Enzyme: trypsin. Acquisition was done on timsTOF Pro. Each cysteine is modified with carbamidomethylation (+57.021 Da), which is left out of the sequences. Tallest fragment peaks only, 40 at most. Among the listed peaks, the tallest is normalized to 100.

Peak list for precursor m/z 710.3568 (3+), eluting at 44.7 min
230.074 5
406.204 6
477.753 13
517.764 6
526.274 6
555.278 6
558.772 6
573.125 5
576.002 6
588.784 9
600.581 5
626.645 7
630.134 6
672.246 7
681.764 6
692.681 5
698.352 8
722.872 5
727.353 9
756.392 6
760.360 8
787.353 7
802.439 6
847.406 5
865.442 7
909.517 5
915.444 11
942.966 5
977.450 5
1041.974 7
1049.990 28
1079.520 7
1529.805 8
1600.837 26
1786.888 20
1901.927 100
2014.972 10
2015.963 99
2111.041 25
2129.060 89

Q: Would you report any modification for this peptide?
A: No.

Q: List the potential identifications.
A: INDGEAVRVPYSTATGYTSK
P(correct): 0.99
Competing matches: nothing close

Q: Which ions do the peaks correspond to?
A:
- b9++, 477.75
- b10-NH3++, 517.76
- b10++, 526.27
- y5, 555.28
- y7, 727.35
- y14-H2O++, 756.39
- y16++, 865.44
- y9, 915.44
- y18-NH3++, 942.97
- y14, 1529.81
- y15, 1600.84
- y17, 1786.89
- y18, 1901.93
- y19, 2015.96
- precursor, 2129.06